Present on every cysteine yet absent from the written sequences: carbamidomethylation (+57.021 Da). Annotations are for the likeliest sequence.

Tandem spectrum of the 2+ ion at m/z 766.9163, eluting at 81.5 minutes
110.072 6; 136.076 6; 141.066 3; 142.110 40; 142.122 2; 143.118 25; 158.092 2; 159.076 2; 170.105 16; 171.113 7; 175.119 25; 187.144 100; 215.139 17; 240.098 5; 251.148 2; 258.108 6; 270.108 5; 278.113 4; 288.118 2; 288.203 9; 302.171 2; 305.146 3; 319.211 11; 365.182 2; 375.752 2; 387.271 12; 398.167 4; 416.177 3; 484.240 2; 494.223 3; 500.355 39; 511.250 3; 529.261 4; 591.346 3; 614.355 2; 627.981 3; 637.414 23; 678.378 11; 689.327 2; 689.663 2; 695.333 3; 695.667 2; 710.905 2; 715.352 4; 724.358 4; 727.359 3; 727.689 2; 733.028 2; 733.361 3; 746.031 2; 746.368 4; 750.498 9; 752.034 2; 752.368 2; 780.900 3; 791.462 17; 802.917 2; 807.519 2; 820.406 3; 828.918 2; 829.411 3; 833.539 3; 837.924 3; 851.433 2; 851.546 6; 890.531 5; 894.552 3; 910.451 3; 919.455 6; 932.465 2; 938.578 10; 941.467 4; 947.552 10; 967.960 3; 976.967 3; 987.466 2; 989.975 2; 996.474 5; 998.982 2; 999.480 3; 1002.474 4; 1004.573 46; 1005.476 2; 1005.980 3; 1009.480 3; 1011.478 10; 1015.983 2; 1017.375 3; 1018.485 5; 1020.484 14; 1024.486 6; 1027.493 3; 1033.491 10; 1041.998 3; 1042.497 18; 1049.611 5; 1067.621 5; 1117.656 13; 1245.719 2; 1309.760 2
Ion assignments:
  175.119 y(1) +R
  591.346 y(5)
  678.378 y(6) +S
  791.462 y(7) +L
  890.531 y(8) +V
  947.552 y(9) +G
  1004.573 y(10) +G
  1117.656 y(11) +L
  1245.719 y(12) +Q
  159.076 b(2) +GT
  288.118 b(3) +E
  416.177 b(4) +Q
  529.261 b(5) +L
  158.092 y(1)-NH3
  614.355 y(12)-H2O^2
  141.066 b(2)-H2O
  270.108 b(3)-H2O
  398.167 b(4)-H2O
  511.250 b(5)-H2O
  724.358 b(8)-H2O
  302.171 int. LST
Candidate sequences: {"GTEQLGGVLSTTLTR": "high"}
Modified residues: none
Calculated mass: 1531.8206 Da
Explained intensity: 23%
Bond coverage: 10 of 14
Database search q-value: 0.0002
Protein: Cytochrome b-c1 complex subunit 2, mitochondrial (A0A0F7SJD9)
Location: 84-98
Protein's organism: Phaffia rhodozyma
Residues whose order the peaks leave open: G1-T2, T11-T14

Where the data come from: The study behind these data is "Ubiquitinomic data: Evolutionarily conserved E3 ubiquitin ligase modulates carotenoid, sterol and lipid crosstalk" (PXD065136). The sample derives from Phaffia rhodozyma. Recorded for this sample: strain: CBS 6938; genotype: wild type; material: cells; time: 12 h culture; extract: K-ε-GG ubiquitin remnant peptide enrichment. Digestion: trypsin. The fragmentation method was HCD, and the measurements were made on Q Exactive HF-X.